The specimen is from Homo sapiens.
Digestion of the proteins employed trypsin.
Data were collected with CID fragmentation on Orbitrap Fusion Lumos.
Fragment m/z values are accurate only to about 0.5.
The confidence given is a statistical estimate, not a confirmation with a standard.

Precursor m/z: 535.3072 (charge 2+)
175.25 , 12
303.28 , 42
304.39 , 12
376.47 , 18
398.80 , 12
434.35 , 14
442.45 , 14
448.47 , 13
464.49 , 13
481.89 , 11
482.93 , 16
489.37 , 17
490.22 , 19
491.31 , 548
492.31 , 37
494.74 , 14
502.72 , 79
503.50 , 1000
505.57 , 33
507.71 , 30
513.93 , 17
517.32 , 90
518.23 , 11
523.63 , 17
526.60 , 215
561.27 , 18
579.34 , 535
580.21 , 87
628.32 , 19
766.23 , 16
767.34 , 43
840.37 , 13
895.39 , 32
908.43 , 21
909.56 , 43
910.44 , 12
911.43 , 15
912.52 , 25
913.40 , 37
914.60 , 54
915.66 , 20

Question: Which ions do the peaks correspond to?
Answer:
y5	579.34
b2 +(tmtpro)-AD	491.31
b6	895.39
precursor-H2O²⁺	526.60
b2 isotope	492.31
y5 isotope	580.21

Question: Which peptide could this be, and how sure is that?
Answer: (tmtpro)-ADHPAVR (90%)

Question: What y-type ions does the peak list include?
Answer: y5.